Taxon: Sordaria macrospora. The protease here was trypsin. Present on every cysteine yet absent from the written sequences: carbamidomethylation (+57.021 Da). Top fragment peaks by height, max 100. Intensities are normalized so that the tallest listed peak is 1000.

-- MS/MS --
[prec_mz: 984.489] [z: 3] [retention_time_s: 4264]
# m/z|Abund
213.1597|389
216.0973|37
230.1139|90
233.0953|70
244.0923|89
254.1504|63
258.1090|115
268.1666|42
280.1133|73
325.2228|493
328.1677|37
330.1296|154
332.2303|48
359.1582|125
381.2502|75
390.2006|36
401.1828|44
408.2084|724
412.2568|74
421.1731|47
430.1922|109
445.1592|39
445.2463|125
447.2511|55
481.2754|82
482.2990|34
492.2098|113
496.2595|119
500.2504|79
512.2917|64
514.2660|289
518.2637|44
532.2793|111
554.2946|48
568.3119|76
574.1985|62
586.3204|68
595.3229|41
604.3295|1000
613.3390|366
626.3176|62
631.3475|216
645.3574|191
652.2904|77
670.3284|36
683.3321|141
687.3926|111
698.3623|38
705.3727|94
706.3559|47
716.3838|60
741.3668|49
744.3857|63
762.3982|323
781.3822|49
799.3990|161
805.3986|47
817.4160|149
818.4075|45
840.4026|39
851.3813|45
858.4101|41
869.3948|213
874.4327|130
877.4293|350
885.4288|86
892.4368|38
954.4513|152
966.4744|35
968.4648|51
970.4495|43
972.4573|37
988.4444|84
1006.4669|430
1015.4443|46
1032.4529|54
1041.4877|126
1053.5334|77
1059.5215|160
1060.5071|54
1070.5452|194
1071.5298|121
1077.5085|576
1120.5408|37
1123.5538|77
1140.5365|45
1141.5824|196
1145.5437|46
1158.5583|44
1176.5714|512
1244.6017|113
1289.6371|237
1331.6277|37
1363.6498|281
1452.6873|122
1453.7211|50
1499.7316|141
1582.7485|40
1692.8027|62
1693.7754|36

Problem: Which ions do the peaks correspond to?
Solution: 280.1133 y3; 408.2084 y4; 604.3295 y6; 705.3727 y7; 762.3982 y8; 877.4293 y9; 1006.4669 y10; 1077.5085 y11; 1176.5714 y12; 213.1597 b2; 445.2463 b4; 532.2793 b5; 631.3475 b6; 817.4160 b8; 874.4327 b9; 1070.5452 b11; 1141.5824 b12; 1499.7316 b15; 390.2006 y4-H2O; 586.3204 y6-H2O; 744.3857 y8-H2O; 1158.5583 y12-H2O; 1692.8027 y16-NH3; 1059.5215 y21-NH3 2+; 514.2660 b5-H2O; 613.3390 b6-H2O; 799.3990 b8-H2O; 230.1139 TQ internal; 233.0953 MT internal; 244.0923 GEG internal; 254.1504 GPV internal; 258.1090 QE internal; 268.1666 PVA internal; 325.2228 PVK internal; 359.1582 TQE internal; 412.2568 PVKS internal; 421.1731 QEY internal; 430.1922 ATQE internal; 626.3176 PVATQE internal

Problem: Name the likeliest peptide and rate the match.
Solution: {"VIMTSVGEGPVATQEYLVAEDGTPVKSSS": 0.99}

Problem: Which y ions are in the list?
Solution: y3, y4, y6, y7, y8, y9, y10, y11 and y12.

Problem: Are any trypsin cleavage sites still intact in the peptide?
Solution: Yes: after K26 (1 in all).

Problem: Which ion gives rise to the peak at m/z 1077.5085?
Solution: m/z 1077.5085 is due to y11, that is, the last 11 residues (AEDGTPVKSSS), charge 1+.

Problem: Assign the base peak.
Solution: m/z 604.3295 is assigned as y6, that is, the last 6 residues (PVKSSS), charge 1+.